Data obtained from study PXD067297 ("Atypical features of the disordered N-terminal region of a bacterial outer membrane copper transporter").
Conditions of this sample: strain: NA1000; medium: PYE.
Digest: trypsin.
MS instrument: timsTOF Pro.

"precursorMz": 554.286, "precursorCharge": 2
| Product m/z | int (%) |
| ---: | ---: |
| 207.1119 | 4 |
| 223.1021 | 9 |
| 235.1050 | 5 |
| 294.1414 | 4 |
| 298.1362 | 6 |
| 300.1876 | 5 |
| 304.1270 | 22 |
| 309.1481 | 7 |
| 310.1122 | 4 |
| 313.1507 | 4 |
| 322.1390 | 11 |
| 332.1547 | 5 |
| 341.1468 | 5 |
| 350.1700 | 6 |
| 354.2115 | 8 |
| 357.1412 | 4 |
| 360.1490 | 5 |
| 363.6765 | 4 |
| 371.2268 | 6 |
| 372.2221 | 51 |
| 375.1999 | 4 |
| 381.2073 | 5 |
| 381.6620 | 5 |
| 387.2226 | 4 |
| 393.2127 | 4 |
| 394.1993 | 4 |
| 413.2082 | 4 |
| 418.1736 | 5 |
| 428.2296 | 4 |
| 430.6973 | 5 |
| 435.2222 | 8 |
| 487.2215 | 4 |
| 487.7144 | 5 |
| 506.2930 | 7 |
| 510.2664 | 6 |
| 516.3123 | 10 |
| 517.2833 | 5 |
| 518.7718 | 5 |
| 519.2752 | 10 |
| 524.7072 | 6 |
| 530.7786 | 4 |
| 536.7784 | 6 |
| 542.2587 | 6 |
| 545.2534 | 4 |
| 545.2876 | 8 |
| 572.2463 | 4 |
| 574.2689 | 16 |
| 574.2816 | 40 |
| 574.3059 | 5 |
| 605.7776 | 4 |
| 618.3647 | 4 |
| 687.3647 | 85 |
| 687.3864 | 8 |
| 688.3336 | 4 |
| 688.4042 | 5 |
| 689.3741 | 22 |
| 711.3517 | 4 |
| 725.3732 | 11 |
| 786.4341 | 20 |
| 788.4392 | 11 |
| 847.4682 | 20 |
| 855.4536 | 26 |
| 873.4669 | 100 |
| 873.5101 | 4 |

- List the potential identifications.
  AYSVLSDPQK
How sure: 99%
Runners-up: none

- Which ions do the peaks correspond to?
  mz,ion
372.2221,y(3)+
574.2816,y(5)+
687.3647,y(6)+
786.4341,y(7)+
873.4669,y(8)+
518.7718,y(9)++
235.1050,b(2)+
322.1390,b(3)+
354.2115,y(3)-H2O+
855.4536,y(8)-H2O+
428.2296,y(8)-H2O++
304.1270,b(3)-H2O+
207.1119,a(2)+
294.1414,a(3)+
341.1468,internal-DPQ
350.1700,internal-YSV
387.2226,internal-SVLS

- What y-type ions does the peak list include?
  y3, y5, y6, y7, y8 and y9.

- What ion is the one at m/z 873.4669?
  The peak at m/z 873.4669 is y(8)+: the last 8 residues (SVLSDPQK), charge 1+.

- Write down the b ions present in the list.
  b2 and b3.

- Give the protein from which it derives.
  Chaperone protein DnaJ (dnaJ, P22305), residues 51 to 60.